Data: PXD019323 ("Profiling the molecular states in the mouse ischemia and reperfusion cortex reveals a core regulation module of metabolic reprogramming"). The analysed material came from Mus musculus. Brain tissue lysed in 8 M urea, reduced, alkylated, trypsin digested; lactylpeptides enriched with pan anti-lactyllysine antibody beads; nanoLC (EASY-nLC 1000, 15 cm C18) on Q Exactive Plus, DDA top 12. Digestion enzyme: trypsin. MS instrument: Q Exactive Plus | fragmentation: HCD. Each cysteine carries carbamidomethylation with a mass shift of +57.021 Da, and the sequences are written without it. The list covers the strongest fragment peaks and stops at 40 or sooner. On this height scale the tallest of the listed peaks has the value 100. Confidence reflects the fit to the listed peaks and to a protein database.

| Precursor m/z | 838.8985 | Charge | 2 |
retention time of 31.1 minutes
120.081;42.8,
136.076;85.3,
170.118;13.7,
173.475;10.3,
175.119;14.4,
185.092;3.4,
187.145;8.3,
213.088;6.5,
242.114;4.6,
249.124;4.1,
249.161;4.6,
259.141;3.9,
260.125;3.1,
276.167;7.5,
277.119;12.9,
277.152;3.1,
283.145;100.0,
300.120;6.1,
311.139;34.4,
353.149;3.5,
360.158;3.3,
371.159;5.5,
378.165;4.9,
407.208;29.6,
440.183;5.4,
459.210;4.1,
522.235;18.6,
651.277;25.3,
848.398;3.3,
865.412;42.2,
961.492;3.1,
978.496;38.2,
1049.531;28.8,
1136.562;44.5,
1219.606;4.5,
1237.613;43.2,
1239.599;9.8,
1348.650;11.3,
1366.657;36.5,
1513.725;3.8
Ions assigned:
| m/z | ion |
|---|---|
| 175.12 | y1 |
| 276.17 | y2 |
| 407.21 | y3 |
| 522.24 | y4 |
| 651.28 | y5 |
| 865.41 | y6 |
| 978.50 | y7 |
| 1049.53 | y8 |
| 1136.56 | y9 |
| 1237.61 | y10 |
| 1366.66 | y11 |
| 1513.73 | y12 |
| 311.14 | b2 |
| 440.18 | b3 |
| 259.14 | y2-17 |
| 1219.61 | y10-18 |
| 1348.65 | y11-18 |
| 283.15 | a2 |
| 242.11 | int TSA-18 |
| 249.12 | int FE-28 |
| 260.13 | int TSA |
| 277.12 | int FE |
| 360.16 | int FET-18 |
| 378.17 | int FET |
| 459.21 | int K[hydroxyisobutyryl]ED |
| 120.08 | imm(F) |
| 136.08 | imm(Y) |
Likeliest peptide: YFETSALK[hydroxyisobutyryl]EDMTR (0.90)
Chemical formula: C73H113N17O26S | Error: +3.6 ppm | Intensity explained: 89% | Bonds covered: 12 of 12 | Protein: Microtubule-associated protein 2 (Map2, P20357) | Residues: 570-582 | Order not shown by the fragments: none